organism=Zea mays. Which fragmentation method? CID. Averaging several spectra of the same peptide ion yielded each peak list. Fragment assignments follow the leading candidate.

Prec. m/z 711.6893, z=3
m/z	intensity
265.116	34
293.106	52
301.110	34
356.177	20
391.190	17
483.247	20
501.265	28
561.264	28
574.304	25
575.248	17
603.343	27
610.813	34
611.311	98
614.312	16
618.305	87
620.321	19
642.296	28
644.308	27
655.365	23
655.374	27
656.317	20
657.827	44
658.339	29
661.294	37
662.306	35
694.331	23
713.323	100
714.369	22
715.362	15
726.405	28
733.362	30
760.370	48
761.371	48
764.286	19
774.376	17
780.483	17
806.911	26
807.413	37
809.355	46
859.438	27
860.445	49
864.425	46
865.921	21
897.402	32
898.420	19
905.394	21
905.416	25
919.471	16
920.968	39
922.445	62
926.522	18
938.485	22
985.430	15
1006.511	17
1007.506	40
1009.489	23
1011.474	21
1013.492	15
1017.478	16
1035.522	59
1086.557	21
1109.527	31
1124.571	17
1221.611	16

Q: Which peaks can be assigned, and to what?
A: [(655.374, "y6"), (726.405, "y7 +A"), (926.522, "y9 +SL"), (1086.557, "y10 +C[Carbamidomethyl]"), (657.827, "y12^2 +LD"), (714.369, "y13^2 +L"), (806.911, "y15^2 +GQ"), (864.425, "y16^2 +D"), (920.968, "y17^2 +L"), (614.312, "y17^3"), (293.106, "b2 +YE"), (985.430, "b18-NH3^2"), (265.116, "a2"), (658.339, "y12^2 iso1"), (807.413, "y15^2 iso1")]

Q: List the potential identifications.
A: YELDGQLLDC[Carbamidomethyl]SLAKPPADK
P(correct): 0.99
Other possibilities: none found